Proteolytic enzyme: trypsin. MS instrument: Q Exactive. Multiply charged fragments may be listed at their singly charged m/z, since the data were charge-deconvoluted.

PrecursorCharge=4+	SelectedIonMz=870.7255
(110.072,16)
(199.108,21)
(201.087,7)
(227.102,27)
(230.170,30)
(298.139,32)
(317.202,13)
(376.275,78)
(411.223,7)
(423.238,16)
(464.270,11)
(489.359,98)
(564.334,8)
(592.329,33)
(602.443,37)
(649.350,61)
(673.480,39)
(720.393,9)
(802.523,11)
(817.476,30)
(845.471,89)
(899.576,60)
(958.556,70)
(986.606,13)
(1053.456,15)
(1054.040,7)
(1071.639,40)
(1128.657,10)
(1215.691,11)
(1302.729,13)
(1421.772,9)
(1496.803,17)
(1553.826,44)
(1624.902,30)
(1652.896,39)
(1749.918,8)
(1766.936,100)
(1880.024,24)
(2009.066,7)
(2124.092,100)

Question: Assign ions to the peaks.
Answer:
2124.092  b19
1766.936  b16
489.359  y2
845.471  b6
376.275  y1
958.556  b7
649.350  b4
899.576  y6
1553.826  b14
1071.639  b8
673.480  y4
1652.896  b15
602.443  y3
592.329  b3
298.139  int. PEA
1624.902  a15
817.476  a6
230.170  intact tag
227.102  int. PE
1880.024  b17
199.108  int. PE-CO
1496.803  b13
110.072  Imm-H
1302.729  b11
317.202  b1
986.606  y7
802.523  y5
1215.691  b10
464.270  b2
1128.657  b9
1421.772  b12-H2O
720.393  b12²⁺
564.334  a3
1749.918  b16-NH3
1054.040  b19-NH3²⁺
2009.066  b18
411.223  int. PEAI
201.087  int. AE

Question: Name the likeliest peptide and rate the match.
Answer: (tmt)-SFQGPVLIGSSHGGVNIEDVAAESPEAIIK(tmt) (very high)

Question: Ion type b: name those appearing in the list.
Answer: b1, b2, b3, b4, b6, b7, b8, b9, b10, b11, b12, b13, b14, b15, b16, b17, b18 and b19.